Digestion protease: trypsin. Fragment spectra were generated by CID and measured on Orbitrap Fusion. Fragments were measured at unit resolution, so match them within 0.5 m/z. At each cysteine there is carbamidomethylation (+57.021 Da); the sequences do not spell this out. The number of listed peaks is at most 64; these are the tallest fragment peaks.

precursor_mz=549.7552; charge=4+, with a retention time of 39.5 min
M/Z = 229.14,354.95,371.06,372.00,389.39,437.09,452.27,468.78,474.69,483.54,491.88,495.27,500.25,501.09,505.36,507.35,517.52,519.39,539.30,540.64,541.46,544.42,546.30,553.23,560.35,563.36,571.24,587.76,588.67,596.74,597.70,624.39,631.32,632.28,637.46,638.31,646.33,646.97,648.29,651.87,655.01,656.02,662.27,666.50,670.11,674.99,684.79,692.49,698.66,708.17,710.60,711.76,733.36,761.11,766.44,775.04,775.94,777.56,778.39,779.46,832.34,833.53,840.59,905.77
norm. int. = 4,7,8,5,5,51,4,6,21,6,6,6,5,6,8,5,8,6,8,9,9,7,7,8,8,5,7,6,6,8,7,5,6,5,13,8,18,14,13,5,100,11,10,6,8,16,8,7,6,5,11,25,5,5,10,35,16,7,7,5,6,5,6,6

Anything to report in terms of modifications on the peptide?
No.

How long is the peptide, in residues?
Peptide length = 19 residues.

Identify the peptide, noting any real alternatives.
SSGDHQEQHVSVQEMQELK (prob. 0.99)

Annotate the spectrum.
546.30 y9++ | 596.74 b11++ | 637.46 b12-H2O++ | 646.33 b12++ or b17+++ | 648.29 y5 | 674.99 y17+++ | 710.60 b13++ | 775.04 b14++